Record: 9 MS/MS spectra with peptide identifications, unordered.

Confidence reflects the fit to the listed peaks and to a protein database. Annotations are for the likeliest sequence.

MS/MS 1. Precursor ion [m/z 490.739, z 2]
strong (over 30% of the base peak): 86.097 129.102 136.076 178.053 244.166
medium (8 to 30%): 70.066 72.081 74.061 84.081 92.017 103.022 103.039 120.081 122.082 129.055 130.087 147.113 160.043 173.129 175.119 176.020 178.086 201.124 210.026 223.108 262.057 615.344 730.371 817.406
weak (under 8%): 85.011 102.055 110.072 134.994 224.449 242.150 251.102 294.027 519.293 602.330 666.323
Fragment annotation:
  147.113 y1 +K
  244.166 y2 +P
  615.344 y6
  730.371 y7 +D
  817.406 y8 +S
  251.102 b2 +YS
  129.102 y1-H2O
  130.087 y1-NH3
  223.108 a2
  70.066 P immonium
  84.081 K-NH3 immonium
  86.097 L/I immonium
  136.076 Y immonium
Suggested sequence: YSDSGNLPK (0.99)
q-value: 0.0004

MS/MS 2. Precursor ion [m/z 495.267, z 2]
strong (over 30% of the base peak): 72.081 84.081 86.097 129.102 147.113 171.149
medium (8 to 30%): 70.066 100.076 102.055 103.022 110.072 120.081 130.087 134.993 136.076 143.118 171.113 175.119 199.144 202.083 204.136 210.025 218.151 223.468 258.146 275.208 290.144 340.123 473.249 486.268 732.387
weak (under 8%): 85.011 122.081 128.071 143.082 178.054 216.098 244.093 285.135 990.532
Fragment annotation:
  147.113 y1 +K
  275.208 y2 +K
  732.387 y6
  258.146 b3 +SGI
  129.102 y1-H2O
  130.087 y1-NH3
  486.268 p-H2O(2+)
  72.081 V immonium
  84.081 K-NH3 immonium
  86.097 L/I immonium
Suggested sequence: SGIDQVDKK (0.90)
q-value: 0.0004

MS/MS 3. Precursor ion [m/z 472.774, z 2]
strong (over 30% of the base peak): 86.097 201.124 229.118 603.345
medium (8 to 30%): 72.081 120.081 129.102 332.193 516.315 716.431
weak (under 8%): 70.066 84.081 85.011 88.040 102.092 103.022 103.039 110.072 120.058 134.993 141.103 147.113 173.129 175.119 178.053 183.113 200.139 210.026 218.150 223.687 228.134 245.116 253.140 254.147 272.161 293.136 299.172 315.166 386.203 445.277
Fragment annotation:
  147.113 y1 +K
  218.150 y2 +A
  332.193 y3 +N
  445.277 y4 +L
  516.315 y5 +A
  603.345 y6 +S
  716.431 y7 +L
  229.118 b2 +DL
  129.102 y1-H2O
  200.139 y2-H2O
  315.166 y3-NH3
  88.040 a1
  201.124 a2
  228.134 internal LN
  272.161 internal LSA
  299.172 internal ALN
  386.203 internal SALN
  84.081 K-NH3 immonium
  86.097 L/I immonium
Suggested sequence: DLLSALNAK (0.99)
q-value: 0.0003

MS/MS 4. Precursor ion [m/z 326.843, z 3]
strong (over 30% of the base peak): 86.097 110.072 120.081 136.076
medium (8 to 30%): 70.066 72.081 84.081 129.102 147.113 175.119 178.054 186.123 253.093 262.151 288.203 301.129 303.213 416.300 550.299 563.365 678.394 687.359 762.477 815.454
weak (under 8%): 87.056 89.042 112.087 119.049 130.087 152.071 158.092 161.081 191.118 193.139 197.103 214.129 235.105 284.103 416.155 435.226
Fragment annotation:
  147.113 y1 +K
  303.213 y2 +R
  416.300 y3 +L
  563.365 y4 +F
  678.394 y5 +D
  815.454 y6 +H
  301.129 b2 +YH
  416.155 b3 +D
  129.102 y1-H2O
  130.087 y1-NH3
  253.093 internal HD
  84.081 K-NH3 immonium
  86.097 L/I immonium
  110.072 H immonium
  112.087 R-NH3 immonium
  120.081 F immonium
  136.076 Y immonium
Suggested sequence: YHDFLRK (0.99)
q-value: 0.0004

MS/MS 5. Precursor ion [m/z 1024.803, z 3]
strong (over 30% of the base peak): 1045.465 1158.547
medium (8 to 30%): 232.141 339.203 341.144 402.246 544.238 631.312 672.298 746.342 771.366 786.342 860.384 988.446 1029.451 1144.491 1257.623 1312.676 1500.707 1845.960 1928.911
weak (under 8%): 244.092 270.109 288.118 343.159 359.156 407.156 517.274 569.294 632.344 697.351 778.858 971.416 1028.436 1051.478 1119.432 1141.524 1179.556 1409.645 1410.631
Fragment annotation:
  232.141 y2 +GR
  402.246 y4 +GL
  517.274 y5 +D
  631.312 y6 +N
  746.342 y7 +D
  860.384 y8 +N
  988.446 y9 +Q
  1045.465 y10 +G
  1158.547 y11 +I
  1257.623 y12 +V
  1500.707 y14 +DQ
  1928.911 y18
  288.118 b3 +AES
  359.156 b4 +A
  569.294 b6 +PL
  697.351 b7 +Q
  1144.491 b11
  1409.645 b14 +PPA
  971.416 y9-NH3
  1028.436 y10-NH3
  1141.524 y11-NH3
  270.109 b3-H2O
  341.144 b4-H2O
  244.092 internal DQ
  339.203 internal PLQ
  343.159 internal DQV
  407.156 internal YDQ
  544.238 internal PPAYD
  672.298 internal PPAYDQ
Suggested sequence: AESAPLQGQM[+15.9949]DPPAYDQVIGQNDNDGLGR (0.99)
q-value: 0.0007

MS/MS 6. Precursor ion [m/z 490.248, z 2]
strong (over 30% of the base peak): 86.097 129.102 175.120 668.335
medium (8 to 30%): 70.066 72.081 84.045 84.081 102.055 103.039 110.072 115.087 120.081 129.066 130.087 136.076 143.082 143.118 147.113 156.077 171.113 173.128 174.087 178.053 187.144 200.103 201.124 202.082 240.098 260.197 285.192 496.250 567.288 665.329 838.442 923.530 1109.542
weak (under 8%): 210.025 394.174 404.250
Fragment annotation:
  147.113 y1 +K
  394.174 y3 +SC[+57.0215]
  665.329 y6 +GTL
  202.082 b2 +NS
  129.102 y1-H2O
  130.087 y1-NH3
  174.087 a2
  84.081 K-NH3 immonium
  86.097 L/I immonium
Suggested sequence: NSIGTLSC[+57.0215]K (0.99)
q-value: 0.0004

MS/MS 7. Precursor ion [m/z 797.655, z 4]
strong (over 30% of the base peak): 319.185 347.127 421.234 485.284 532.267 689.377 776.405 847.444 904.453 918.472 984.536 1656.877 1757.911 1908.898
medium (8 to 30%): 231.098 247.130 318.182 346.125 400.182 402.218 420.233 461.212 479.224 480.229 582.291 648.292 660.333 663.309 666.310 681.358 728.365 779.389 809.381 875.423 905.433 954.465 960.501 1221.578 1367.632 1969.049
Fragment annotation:
  660.333 y6
  904.453 y8 +PF
  1656.877 y15
  1757.911 y16 +T
  984.536 y18(2+) +PL
  728.365 b7
  875.423 b8 +F
  346.125 internal EES
  400.182 internal PSQS
Suggested sequence: TKNESPAFEESPLTPNVSNLKPFPSQSNK (0.90)
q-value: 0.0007

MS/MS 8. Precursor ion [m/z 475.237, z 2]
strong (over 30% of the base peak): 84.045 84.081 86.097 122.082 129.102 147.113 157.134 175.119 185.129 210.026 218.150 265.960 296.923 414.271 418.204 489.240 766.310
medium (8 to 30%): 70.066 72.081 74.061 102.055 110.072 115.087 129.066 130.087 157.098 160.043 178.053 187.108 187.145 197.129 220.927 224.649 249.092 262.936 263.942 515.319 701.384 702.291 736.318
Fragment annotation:
  147.113 y1 +K
  218.150 y2 +A
  414.271 y4 +PV
  515.319 y5 +T
  701.384 y7 +GE
  249.092 b2 +M[+15.9949]T
  129.102 y1-H2O
  130.087 y1-NH3
  70.066 P immonium
  72.081 V immonium
  74.061 T immonium
  84.045 E-H2O immonium
  84.081 K-NH3 immonium
  102.055 E immonium
Suggested sequence: M[+15.9949]TGETPVAK (0.99)
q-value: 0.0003

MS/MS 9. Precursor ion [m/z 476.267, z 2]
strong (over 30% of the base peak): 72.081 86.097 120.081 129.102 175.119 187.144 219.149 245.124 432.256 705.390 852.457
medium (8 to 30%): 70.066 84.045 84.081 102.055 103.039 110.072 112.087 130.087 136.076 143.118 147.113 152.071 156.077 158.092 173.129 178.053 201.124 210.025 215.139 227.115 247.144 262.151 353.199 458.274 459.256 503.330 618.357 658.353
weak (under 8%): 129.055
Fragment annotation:
  175.119 y1 +R
  503.330 y4 +SLK
  618.357 y5 +D
  705.390 y6 +S
  353.199 y6(2+)
  852.457 y7 +F
  247.144 b2 +VF
  158.092 y1-NH3
  219.149 a2
  173.129 internal SL-CO
  201.124 internal SL
  72.081 V immonium
  84.081 K-NH3 immonium
  86.097 L/I immonium
  112.087 R-NH3 immonium
  120.081 F immonium
Suggested sequence: VFSDSLKR (0.99)
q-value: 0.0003

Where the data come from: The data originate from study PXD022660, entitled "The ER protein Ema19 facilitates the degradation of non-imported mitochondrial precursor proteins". Species in the dataset: Chlamydomonas reinhardtii and Saccharomyces cerevisiae. The proteins had been digested by trypsin. Acquisition instrument: Q Exactive HF. Fragments with a clear isotope pattern were recalculated as singly charged ions.